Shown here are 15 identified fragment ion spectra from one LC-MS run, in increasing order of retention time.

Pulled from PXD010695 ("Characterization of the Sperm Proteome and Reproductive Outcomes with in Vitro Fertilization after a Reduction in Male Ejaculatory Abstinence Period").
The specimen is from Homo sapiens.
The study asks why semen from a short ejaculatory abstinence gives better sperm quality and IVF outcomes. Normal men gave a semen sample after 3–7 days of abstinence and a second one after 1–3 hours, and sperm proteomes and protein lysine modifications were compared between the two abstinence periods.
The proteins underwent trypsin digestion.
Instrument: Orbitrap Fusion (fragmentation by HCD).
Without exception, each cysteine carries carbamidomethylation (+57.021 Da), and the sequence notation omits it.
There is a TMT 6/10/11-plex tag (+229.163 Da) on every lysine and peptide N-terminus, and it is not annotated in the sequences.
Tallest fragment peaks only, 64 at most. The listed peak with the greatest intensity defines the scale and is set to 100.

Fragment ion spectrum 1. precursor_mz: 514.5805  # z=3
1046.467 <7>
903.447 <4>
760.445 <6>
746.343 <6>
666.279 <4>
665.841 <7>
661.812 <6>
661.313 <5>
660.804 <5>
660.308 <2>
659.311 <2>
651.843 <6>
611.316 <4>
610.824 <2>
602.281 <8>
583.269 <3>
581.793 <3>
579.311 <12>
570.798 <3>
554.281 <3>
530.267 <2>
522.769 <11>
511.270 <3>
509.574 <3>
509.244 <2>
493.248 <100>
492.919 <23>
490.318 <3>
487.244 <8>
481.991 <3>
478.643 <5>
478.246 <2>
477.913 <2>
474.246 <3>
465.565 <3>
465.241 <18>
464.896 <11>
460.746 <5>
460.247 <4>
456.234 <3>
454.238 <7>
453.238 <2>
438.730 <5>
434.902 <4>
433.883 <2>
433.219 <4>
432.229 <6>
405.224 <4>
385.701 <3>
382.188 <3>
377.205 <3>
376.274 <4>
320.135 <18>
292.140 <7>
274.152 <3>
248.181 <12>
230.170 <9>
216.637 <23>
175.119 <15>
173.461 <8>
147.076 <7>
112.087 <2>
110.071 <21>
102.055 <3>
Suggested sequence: M(ox)CELSEDTRR [90%]
Peak identities: 493.248 = p-CH4SO+++; 216.637 = y3++; 175.119 = y1+; 230.170 = cleaved tag; 602.281 = b3-CH4SO+; 1046.467 = b7-CH4SO+; 746.343 = y6-NH3+; 438.730 = y7++; 666.279 = b3+; 102.055 = imm. E; 274.152 = y4++; 377.205 = b1+; 583.269 = y9++; 382.188 = y6++; 112.087 = imm. R-NH3; 530.267 = y4-NH3+; 509.244 = a2+; 659.311 = y5-NH3+

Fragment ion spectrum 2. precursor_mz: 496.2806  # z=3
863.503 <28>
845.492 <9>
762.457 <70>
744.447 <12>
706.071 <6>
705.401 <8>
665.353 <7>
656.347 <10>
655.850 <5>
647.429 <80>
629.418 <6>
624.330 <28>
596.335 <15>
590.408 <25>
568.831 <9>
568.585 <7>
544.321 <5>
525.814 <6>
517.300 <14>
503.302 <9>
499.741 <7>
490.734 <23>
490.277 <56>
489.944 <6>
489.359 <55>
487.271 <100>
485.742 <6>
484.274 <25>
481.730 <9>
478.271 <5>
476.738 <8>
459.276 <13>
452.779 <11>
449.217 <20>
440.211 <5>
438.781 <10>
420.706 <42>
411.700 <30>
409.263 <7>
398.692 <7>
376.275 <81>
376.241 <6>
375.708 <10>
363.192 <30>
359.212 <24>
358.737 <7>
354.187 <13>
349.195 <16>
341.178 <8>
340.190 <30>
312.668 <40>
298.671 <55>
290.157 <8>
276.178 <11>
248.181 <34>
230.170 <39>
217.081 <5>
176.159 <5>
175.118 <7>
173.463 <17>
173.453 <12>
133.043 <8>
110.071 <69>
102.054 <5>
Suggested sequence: EQHTDGTLK [99%]
Peak identities: 487.271 = b2+; 376.275 = y1+; 647.429 = y4+; 762.457 = y5+; 110.071 = imm. H; 490.277 = p-H2O+++; 489.359 = y2+; 420.706 = b5++; 312.668 = b3++; 230.170 = cleaved tag; 363.192 = b4++; 411.700 = b5-H2O++; 863.503 = y6+; 624.330 = b3+; 590.408 = y3+; 359.212 = b1+; 490.734 = b7-H2O++; 449.217 = b6++; 596.335 = a3+; 459.276 = a2+; 354.187 = b4-H2O++; 744.447 = y5-H2O+; 845.492 = y6-H2O+; 499.741 = b7++; 629.418 = y4-H2O+; 440.211 = b6-H2O++; 217.081 = internal TD; 102.054 = imm. E

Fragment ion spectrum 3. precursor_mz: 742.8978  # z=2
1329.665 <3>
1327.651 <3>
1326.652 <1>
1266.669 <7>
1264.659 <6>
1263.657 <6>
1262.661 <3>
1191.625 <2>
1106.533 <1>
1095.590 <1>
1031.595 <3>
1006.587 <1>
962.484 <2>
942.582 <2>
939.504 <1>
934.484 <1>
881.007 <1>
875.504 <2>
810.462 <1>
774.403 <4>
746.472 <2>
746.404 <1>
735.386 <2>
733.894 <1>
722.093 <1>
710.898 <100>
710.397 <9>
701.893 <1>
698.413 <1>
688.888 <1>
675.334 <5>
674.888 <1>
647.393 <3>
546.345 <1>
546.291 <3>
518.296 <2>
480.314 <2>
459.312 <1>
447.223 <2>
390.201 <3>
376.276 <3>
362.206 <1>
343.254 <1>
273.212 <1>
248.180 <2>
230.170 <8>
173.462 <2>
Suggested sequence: CGVEVTSM(ox)K [90%]
Peak identities: 710.898 = p-CH4SO++; 230.170 = cleaved tag; 675.334 = b4+; 774.403 = b5+; 390.201 = b1+; 1031.595 = y8-CH4SO+; 647.393 = y4-CH4SO+; 376.276 = y1+; 546.291 = b3+; 518.296 = a3+; 875.504 = y6-CH4SO+; 447.223 = b2+; 962.484 = b7+; 810.462 = y5+; 733.894 = p-H2O++; 362.206 = a1+; 934.484 = a7+; 546.345 = y3-CH4SO+; 1095.590 = y8+; 746.404 = a5+; 459.312 = y2-CH4SO+; 939.504 = y6+

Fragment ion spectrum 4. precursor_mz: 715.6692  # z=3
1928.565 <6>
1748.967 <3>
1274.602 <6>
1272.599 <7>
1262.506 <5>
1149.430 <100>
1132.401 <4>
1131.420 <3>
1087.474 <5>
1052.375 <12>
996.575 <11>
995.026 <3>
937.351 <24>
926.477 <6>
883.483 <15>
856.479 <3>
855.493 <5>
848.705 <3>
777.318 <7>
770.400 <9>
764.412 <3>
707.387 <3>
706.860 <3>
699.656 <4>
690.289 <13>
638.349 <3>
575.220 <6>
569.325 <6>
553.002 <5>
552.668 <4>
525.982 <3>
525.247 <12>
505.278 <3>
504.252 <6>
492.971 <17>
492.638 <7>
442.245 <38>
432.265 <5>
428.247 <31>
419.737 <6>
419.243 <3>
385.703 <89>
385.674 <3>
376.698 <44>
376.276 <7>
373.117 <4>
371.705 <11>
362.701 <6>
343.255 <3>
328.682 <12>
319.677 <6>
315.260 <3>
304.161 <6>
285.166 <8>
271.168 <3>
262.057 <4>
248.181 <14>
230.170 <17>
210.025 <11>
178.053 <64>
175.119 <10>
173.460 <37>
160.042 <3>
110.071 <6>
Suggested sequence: TTHSNLLPDCSPCEER [99%]
Peak identities: 1149.430 = y9+; 385.703 = b5++; 376.698 = b5-H2O++; 442.245 = b6++; 428.247 = internal SNLL; 937.351 = y7+; 230.170 = cleaved tag; 883.483 = b6+; 690.289 = y5+; 328.682 = b4++; 1052.375 = y8+; 996.575 = b7+; 175.119 = y1+; 770.400 = b5+; 285.166 = b3++; 777.318 = y6+; 110.071 = imm. H; 569.325 = b3+; 304.161 = y2+; 319.677 = b4-H2O++; 575.220 = y9++; 1262.506 = y10+; 855.493 = a6+; 432.265 = b2+; 1132.401 = y9-NH3+; 373.117 = internal PDC; 1131.420 = y9-H2O+; 638.349 = b4-H2O+

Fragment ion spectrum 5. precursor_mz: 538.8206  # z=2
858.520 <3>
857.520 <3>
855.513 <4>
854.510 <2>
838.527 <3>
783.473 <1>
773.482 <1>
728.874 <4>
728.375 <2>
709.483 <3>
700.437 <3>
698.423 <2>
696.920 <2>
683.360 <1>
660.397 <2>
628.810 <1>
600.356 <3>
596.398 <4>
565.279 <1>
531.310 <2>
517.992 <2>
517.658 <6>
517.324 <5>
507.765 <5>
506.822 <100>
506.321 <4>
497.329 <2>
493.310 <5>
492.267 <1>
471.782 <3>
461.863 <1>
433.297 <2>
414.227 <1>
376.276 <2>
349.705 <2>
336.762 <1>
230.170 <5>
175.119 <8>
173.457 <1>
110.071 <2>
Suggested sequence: M(ox)ALVLER [90%]
Peak identities: 506.822 = p-CH4SO++; 175.119 = y1+; 230.170 = cleaved tag; 596.398 = b4-CH4SO+; 838.527 = b6-CH4SO+; 700.437 = y6+; 709.483 = b5-CH4SO+; 660.397 = b4+; 497.329 = b3-CH4SO+; 773.482 = b5+

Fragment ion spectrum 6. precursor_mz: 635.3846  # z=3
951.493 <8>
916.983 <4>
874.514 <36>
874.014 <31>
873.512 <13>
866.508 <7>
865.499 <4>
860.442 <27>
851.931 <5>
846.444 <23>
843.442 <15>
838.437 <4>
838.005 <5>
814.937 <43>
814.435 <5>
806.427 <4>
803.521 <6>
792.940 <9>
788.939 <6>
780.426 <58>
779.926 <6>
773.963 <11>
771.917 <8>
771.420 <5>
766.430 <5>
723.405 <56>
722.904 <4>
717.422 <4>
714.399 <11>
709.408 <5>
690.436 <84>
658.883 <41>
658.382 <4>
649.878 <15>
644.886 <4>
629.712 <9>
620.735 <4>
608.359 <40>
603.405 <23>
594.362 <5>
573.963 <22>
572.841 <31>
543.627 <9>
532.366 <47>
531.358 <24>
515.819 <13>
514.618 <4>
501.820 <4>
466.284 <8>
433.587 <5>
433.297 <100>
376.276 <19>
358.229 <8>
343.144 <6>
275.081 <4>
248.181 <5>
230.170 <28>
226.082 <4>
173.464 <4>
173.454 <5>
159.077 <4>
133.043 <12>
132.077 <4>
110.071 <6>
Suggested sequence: QLQEDLQSKK [90%]
Peak identities: 230.170 = cleaved tag; 531.358 = y5++; 376.276 = y1+; 843.442 = b5+; 773.963 = y9++; 629.712 = p-NH3+++; 358.229 = b1+; 644.886 = y7-NH3++; 717.422 = y8++

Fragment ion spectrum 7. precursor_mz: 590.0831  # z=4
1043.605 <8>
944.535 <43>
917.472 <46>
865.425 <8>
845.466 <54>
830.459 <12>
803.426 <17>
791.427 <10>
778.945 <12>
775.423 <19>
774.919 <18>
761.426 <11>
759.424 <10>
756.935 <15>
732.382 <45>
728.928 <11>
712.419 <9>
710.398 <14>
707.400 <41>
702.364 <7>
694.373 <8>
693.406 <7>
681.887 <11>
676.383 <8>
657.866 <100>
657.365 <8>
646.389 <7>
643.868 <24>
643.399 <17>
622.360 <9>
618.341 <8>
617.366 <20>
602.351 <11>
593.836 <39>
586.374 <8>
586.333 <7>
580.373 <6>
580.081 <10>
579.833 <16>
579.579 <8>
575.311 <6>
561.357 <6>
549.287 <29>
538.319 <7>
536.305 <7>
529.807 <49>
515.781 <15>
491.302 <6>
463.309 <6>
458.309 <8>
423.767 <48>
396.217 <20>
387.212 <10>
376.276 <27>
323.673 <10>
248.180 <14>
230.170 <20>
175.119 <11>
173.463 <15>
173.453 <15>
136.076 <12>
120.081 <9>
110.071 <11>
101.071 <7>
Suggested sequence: KMQPDQQVVINCAIVR [99%]
Peak identities: 657.866 = b7++; 845.466 = y7+; 529.807 = b5++; 423.767 = b3++; 732.382 = y6+; 944.535 = y8+; 707.400 = b8++; 593.836 = b6++; 230.170 = cleaved tag; 756.935 = b9++; 175.119 = y1+; 1043.605 = y9+; 618.341 = y5+; 458.309 = y4+; 101.071 = imm. Q; 586.333 = y10++

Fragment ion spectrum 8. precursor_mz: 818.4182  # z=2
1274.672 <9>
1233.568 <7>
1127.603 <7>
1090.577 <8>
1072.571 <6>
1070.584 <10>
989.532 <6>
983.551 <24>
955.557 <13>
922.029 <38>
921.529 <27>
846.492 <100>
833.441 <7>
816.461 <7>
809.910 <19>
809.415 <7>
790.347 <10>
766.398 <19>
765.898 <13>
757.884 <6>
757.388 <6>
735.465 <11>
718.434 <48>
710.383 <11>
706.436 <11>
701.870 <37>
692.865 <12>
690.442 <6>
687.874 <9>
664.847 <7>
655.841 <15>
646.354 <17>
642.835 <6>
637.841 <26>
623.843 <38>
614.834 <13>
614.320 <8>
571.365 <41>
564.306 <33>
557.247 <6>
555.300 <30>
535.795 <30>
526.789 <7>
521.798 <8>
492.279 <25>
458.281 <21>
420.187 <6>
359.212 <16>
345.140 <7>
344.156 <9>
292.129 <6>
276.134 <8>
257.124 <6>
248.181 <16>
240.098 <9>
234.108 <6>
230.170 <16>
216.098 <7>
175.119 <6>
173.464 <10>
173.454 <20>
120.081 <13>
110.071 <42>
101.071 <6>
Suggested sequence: EVLFQHSGFQQS [99%]
Peak identities: 846.492 = b5+; 718.434 = b4+; 110.071 = imm. H; 571.365 = b3+; 701.870 = b10++; 564.306 = b8++; 535.795 = b7++; 555.300 = b8-H2O++; 637.841 = b9++; 492.279 = b6++; 983.551 = b6+; 458.281 = b2+; 766.398 = b11++ iso1; 809.910 = p-NH3++; 359.212 = b1+; 230.170 = cleaved tag; 955.557 = a6+; 765.898 = b11++; 120.081 = imm. F; 692.865 = b10-H2O++; 1070.584 = b7+; 790.347 = y7+; 344.156 = y3-H2O+; 1274.672 = b9+; 276.134 = internal FQ; 345.140 = y3-NH3+; 526.789 = b7-H2O++; 216.098 = y2-H2O+; 809.415 = p-H2O++; 1127.603 = b8+; 234.108 = y2+; 757.884 = b11-NH3++ iso1; 257.124 = internal QQ; 101.071 = imm. Q; 757.388 = b11-NH3++; 292.129 = internal SGF; 690.442 = a4+; 420.187 = internal SGFQ

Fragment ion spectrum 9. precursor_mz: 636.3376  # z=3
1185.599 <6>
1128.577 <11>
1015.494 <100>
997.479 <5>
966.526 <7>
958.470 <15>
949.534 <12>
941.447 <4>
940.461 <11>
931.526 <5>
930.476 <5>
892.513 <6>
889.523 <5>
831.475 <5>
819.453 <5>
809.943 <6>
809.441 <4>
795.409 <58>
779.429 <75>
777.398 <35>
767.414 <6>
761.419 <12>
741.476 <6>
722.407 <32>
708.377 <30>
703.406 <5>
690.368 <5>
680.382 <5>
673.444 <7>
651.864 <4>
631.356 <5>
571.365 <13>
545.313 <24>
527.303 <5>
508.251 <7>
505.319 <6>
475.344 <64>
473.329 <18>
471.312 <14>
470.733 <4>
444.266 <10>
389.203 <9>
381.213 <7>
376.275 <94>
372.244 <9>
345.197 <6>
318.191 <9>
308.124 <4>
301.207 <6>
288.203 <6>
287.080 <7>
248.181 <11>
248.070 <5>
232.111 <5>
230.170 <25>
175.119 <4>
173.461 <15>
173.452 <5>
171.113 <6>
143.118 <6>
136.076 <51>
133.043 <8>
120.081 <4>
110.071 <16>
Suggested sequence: DVTYSYGLGSCVK [99%]
Peak identities: 1015.494 = b7+; 376.275 = y1+; 779.429 = y5+; 475.344 = y2+; 795.409 = b5+; 136.076 = imm. Y; 777.398 = b5-H2O+; 722.407 = y4+; 708.377 = b4+; 230.170 = cleaved tag; 545.313 = b3+; 958.470 = b6+; 949.534 = y7+; 761.419 = y5-H2O+; 1128.577 = b8+; 940.461 = b6-H2O+; 444.266 = b2+; 318.191 = y3++; 133.043 = imm. C(cam); 381.213 = y5-H2O++; 143.118 = internal GL-CO; 345.197 = b1+; 171.113 = internal GL; 1185.599 = b9+; 892.513 = y6+; 767.414 = a5+; 930.476 = a6+; 527.303 = b3-H2O+; 680.382 = a4+; 248.070 = internal SC; 690.368 = b4-H2O+; 931.526 = y7-H2O+; 997.479 = b7-H2O+; 308.124 = internal SYG

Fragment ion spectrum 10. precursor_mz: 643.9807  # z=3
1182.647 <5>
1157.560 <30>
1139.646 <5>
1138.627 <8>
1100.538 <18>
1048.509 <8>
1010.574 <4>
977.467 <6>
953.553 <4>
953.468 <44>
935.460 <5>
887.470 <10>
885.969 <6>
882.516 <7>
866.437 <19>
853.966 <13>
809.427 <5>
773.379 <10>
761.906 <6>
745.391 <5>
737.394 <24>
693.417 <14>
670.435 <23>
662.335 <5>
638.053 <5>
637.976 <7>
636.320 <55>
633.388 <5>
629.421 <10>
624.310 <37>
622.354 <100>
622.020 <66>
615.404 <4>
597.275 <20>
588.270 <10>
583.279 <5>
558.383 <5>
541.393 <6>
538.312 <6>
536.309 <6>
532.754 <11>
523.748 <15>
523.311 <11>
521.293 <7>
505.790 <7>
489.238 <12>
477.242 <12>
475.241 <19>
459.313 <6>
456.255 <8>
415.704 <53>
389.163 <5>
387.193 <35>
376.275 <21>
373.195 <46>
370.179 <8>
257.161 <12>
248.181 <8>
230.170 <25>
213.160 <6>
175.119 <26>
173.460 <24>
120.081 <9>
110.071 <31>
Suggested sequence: YQDHGFSEIFTNSR [99%]
Peak identities: 636.320 = b3+; 415.704 = b5++; 953.468 = y8+; 624.310 = y5+; 387.193 = b4++; 110.071 = imm. H; 1157.560 = y10+; 175.119 = y1+; 230.170 = cleaved tag; 737.394 = y6+; 597.275 = b8++; 866.437 = y7+; 1100.538 = y9+; 523.748 = b7-H2O++; 477.242 = y4+; 489.238 = b6++; 532.754 = b7++; 588.270 = b8-H2O++; 773.379 = b4+; 120.081 = imm. F; 521.293 = b2+; 637.976 = p-H2O+++; 977.467 = b6+; 935.460 = y8-H2O+

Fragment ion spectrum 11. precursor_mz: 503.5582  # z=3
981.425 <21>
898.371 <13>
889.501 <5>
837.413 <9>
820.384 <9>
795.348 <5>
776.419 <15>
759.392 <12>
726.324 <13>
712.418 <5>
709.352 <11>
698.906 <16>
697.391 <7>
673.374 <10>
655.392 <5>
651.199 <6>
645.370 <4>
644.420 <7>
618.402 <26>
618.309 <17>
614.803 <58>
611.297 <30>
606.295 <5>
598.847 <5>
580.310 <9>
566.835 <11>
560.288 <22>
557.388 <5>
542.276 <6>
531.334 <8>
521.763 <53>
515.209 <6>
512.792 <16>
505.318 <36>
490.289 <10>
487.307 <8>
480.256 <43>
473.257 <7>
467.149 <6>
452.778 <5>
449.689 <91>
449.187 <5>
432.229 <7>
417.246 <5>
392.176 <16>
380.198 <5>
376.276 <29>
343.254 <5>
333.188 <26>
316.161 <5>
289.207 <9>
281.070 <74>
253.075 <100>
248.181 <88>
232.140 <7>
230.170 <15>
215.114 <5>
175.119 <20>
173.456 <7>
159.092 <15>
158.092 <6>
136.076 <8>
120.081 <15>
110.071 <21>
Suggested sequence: GADYM(ox)DCLYR [90%]
Peak identities: 611.297 = y4+; 175.119 = y1+; 618.309 = b4-H2O+; 230.170 = cleaved tag; 726.324 = y5+; 136.076 = imm. Y; 473.257 = b3+; 158.092 = y1-NH3+

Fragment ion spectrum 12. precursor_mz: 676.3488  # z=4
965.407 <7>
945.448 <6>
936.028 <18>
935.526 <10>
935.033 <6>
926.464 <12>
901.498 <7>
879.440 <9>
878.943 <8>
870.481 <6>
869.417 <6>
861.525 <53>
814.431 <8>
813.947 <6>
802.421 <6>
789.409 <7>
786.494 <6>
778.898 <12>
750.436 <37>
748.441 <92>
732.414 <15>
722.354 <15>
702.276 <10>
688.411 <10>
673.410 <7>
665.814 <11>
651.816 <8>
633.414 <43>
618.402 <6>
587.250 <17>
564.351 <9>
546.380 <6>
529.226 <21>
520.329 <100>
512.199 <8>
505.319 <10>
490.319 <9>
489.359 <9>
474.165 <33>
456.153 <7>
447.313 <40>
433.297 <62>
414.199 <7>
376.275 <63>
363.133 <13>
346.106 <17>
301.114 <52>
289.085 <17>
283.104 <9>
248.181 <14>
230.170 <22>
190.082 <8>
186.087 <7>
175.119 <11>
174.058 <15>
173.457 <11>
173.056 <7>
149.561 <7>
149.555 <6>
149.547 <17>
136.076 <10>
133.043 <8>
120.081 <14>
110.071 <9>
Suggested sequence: QSQQTVSTFSLPCCVPYNK [90%]
Peak identities: 376.275 = y1+; 750.436 = y4+; 230.170 = cleaved tag; 120.081 = imm. F; 136.076 = imm. Y; 490.319 = y2+; 133.043 = imm. C(cam); 901.498 = b6+; 802.421 = b5+

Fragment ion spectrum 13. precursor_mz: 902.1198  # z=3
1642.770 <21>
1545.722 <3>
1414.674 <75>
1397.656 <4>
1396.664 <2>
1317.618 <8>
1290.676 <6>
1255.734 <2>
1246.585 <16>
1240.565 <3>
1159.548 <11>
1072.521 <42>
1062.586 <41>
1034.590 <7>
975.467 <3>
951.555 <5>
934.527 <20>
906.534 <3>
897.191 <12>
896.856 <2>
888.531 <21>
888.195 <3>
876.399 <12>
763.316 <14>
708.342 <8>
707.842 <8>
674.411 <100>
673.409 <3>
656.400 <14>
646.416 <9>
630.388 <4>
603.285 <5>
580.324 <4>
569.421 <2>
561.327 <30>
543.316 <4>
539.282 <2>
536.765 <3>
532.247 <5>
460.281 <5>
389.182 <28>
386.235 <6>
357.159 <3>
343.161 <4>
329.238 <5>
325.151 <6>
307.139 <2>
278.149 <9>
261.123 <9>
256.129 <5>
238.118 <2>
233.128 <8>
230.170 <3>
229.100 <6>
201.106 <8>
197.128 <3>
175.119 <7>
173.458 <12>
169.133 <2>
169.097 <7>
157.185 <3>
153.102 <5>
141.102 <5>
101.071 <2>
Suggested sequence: VMTIPYQPMPASSPVICAGGQDR [99%]
Peak identities: 674.411 = b4+; 1414.674 = y14+; 1072.521 = y10+; 1062.586 = b7+; 561.327 = b3+; 389.182 = internal PYQ; 1642.770 = y16+; 934.527 = b6+; 1246.585 = y12+; 763.316 = y7+; 656.400 = b4-H2O+; 876.399 = y8+; 1159.548 = y11+; 261.123 = internal PY; 646.416 = a4+; 201.106 = internal PM-CO; 708.342 = y14++ iso1; 233.128 = internal PY-CO; 1317.618 = y13+; 707.842 = y14++; 1034.590 = a7+; 175.119 = y1+; 169.097 = internal PA; 229.100 = internal PM; 1290.676 = b9+; 460.281 = b2+; 141.102 = internal PA-CO; 603.285 = y6+; 256.129 = internal PAS; 329.238 = b1+; 532.247 = y5+; 543.316 = b3-H2O+; 1397.656 = y14-NH3+; 343.161 = internal PASS; 230.170 = cleaved tag; 1545.722 = y15+; 906.534 = a6+; 536.765 = y10++; 975.467 = y9+; 197.128 = internal PV; 357.159 = internal QPM; 1396.664 = y14-H2O+; 169.133 = internal PV-CO; 238.118 = y4++; 539.282 = internal PASSPV; 101.071 = imm. Q

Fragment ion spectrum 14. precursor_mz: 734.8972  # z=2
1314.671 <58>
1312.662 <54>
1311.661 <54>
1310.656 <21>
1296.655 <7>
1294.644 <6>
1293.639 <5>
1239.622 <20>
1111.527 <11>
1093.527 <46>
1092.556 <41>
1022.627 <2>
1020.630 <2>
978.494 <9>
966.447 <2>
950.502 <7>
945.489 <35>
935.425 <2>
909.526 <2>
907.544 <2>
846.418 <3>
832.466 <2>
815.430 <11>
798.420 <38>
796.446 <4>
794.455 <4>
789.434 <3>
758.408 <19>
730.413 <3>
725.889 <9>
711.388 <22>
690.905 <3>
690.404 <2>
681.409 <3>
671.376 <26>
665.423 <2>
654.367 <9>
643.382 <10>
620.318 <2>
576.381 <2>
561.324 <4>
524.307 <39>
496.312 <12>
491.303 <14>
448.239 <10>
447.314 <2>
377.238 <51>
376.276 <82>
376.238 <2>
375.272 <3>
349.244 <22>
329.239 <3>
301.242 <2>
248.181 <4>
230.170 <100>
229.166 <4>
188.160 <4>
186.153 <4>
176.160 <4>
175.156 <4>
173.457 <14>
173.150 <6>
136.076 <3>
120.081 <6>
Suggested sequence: FFFSGYDK [99%]
Peak identities: 230.170 = cleaved tag; 376.276 = y1+; 377.238 = b1+; 1093.527 = b7+; 1092.556 = y7+; 524.307 = b2+; 798.420 = y5+; 945.489 = y6+; 671.376 = b3+; 711.388 = y4+; 349.244 = a1+; 758.408 = b4+; 491.303 = y2+; 496.312 = a2+; 815.430 = b5+; 643.382 = a3+; 725.889 = p-H2O++; 654.367 = y3+; 978.494 = b6+; 950.502 = a6+; 120.081 = imm. F; 136.076 = imm. Y; 730.413 = a4+

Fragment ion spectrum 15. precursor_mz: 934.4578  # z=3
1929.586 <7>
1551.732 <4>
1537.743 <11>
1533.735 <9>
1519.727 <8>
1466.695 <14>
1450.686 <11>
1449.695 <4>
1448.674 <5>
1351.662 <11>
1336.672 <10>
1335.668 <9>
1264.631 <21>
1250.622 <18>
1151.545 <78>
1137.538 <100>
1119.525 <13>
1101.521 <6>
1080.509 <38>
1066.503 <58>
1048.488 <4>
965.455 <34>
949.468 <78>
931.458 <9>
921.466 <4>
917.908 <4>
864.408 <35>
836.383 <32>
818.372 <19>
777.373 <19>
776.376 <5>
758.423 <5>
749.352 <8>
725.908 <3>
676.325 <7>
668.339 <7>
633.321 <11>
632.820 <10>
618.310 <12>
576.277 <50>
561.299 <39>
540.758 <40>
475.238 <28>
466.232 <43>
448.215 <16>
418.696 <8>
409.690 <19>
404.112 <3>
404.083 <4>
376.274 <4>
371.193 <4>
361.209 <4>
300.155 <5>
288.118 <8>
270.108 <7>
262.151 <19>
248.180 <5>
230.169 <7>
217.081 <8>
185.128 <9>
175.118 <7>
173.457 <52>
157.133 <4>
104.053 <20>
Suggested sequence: MEQMSLMALADTIATTSTDIGESR [99%]
Peak identities: 1137.538 = y11+; 1151.545 = b8+; 949.468 = b6+; 1066.503 = y10+; 561.299 = y5+; 1080.509 = b7+; 864.408 = y8+; 965.455 = y9+; 836.383 = b5+; 1264.631 = b9+; 104.053 = imm. M; 262.151 = y2+; 818.372 = b5-H2O+; 777.373 = y7+; 1250.622 = y12+; 448.215 = y4+; 1466.695 = y14+; 1119.525 = y11-H2O+; 618.310 = b3+; 1450.686 = b11+; 1351.662 = y13+; 1537.743 = y15+; 1336.672 = b10+ iso1; 185.128 = internal AL; 931.458 = b6-H2O+; 1533.735 = b12-H2O+; 1335.668 = b10+; 1519.727 = y15-H2O+; 749.352 = b4+; 288.118 = internal ADT; 217.081 = internal DT; 175.118 = y1+; 676.325 = y6+; 230.169 = cleaved tag; 270.108 = internal ADT-H2O; 1448.674 = y14-H2O+; 300.155 = internal LAD; 1551.732 = b12+; 1048.488 = y10-H2O+; 157.133 = internal AL-CO; 361.209 = b1+; 371.193 = internal ALAD